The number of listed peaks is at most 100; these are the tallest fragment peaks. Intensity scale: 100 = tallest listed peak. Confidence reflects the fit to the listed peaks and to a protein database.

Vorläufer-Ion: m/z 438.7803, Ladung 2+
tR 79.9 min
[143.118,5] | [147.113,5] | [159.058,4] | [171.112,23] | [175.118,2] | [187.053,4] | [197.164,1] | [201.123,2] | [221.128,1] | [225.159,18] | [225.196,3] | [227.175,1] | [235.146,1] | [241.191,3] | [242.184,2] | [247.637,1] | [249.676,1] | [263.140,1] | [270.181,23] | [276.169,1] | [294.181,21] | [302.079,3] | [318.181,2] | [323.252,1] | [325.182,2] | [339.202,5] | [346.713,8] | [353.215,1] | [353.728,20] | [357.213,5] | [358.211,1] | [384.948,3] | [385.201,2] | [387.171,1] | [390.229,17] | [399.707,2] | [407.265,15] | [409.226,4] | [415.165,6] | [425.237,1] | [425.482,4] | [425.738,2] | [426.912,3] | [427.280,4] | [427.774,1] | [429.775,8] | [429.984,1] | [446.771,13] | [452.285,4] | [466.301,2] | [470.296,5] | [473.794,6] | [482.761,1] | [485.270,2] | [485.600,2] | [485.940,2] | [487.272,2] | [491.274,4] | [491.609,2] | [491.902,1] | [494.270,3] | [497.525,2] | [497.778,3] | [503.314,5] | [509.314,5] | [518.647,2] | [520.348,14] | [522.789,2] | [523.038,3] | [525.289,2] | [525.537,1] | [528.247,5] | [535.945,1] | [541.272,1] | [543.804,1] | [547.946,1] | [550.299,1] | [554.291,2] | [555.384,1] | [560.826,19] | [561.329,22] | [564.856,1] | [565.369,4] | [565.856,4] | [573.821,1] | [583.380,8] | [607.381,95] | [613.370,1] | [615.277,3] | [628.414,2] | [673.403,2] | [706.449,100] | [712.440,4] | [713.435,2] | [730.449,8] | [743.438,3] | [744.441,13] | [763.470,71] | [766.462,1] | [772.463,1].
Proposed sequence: LGVSIIFK - about even / LGVSILFK - about even
The sequence fits with Ile and with Leu.
Peak assignments (best match): 147.113: y1 | 294.181: y2 | 407.265: y3 | 520.348: y4 | 607.381: y5 | 706.449: y6 | 353.728: y6 2+ | 763.470: y7 | 171.112: b2 | 270.181: b3 | 357.213: b4 | 470.296: b5 | 583.380: b6 | 730.449: b7 | 276.169: y2-H2O | 339.202: b4-H2O | 452.285: b5-H2O | 565.369: b6-H2O | 712.440: b7-H2O | 143.118: a2 | 242.184: a3 | 555.384: a6 | 429.775: precursor-H2O 2+ | 201.123: internal-SI | 227.175: internal-II

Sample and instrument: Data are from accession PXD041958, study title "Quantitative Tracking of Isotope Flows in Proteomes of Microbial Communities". The study develops a proteomic stable isotope probing method that identifies and quantifies 15N incorporation into thousands of proteins from microbial community samples. It was validated with acid mine drainage biofilm standards of known 15N enrichment and then used to follow 15N flow from established into regrowing biofilms over time. These runs are repeat injections of one dynamic SIP sample at the first time point. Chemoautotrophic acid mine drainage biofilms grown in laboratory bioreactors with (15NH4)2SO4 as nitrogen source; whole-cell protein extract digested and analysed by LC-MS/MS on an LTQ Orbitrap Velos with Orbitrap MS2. The sample: organism: acid mine drainage microbial community; material: biofilm; time: time point 0; setting: laboratory bioreactor, 40 °C, aerobic. Proteins were proteolysed with trypsin. Fragmentation: CID; instrument: LTQ Orbitrap Velos.